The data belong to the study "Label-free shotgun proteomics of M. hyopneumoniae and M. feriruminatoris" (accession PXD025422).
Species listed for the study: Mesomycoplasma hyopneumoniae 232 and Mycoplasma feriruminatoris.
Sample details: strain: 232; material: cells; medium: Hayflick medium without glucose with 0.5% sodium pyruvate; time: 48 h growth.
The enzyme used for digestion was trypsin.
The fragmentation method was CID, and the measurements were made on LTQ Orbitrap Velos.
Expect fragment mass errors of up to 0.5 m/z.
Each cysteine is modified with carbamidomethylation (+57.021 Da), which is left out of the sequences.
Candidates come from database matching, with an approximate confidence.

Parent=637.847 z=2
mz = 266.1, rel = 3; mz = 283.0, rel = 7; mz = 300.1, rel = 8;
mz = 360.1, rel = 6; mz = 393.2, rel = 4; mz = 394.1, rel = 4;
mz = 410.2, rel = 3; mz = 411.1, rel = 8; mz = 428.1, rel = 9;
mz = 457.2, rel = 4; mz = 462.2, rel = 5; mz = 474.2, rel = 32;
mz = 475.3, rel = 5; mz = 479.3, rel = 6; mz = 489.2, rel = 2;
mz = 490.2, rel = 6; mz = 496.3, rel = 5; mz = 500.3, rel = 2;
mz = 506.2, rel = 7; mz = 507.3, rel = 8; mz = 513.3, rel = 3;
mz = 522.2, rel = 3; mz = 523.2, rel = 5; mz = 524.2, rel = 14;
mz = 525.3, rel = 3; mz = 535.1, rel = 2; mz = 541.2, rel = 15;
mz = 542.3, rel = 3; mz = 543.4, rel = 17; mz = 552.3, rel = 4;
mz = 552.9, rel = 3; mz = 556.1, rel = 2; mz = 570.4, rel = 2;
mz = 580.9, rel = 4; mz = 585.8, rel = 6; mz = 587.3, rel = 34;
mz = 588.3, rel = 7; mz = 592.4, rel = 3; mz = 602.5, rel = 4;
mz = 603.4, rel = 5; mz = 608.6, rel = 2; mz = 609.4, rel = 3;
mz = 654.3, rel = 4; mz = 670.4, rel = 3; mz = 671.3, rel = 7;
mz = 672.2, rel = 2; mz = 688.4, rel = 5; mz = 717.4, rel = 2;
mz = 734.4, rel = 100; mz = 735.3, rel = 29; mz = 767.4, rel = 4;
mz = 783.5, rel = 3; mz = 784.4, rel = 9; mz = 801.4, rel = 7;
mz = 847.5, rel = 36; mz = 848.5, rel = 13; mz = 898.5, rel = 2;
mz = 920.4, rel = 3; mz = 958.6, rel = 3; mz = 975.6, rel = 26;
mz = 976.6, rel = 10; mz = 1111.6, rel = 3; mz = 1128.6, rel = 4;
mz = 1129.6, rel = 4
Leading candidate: NGQQIFINNVK (prob. 99%)
Modifications: none; Elemental formula: C56H91N17O17; Calculated monoisotopic mass: 1273.6779 Da; Share of listed intensity explained: 77%; Protein: Signal peptidase I (mhp028, Q602C2); Organism: Mesomycoplasma hyopneumoniae; Observed mass: 1273.679 Da; Order taken from the database: N1-G2, N9-V10
Matched peaks:
360.1 → y3+ +NVK
474.2 → y4+ +N
587.3 → y5+ +I
734.4 → y6+ +F
847.5 → y7+ +I
975.6 → y8+ +Q
552.3 → y9++ +Q
300.1 → b3+ +NGQ
428.1 → b4+ +Q
541.2 → b5+ +I
688.4 → b6+ +F
801.4 → b7+ +I
1128.6 → b10+ +NNV
457.2 → y4-NH3+
570.4 → y5-NH3+
717.4 → y6-NH3+
958.6 → y8-NH3+
283.0 → b3-NH3+
410.2 → b4-H2O+
411.1 → b4-NH3+
523.2 → b5-H2O+
524.2 → b5-NH3+
670.4 → b6-H2O+
671.3 → b6-NH3+
784.4 → b7-NH3+
898.5 → b8-NH3+
1111.6 → b10-NH3+
475.3 → y4+ iso1
525.3 → b5-NH3+ iso1
542.3 → b5+ iso1
588.3 → y5+ iso1
672.2 → b6-NH3+ iso1
735.3 → y6+ iso1
848.5 → y7+ iso1
976.6 → y8+ iso1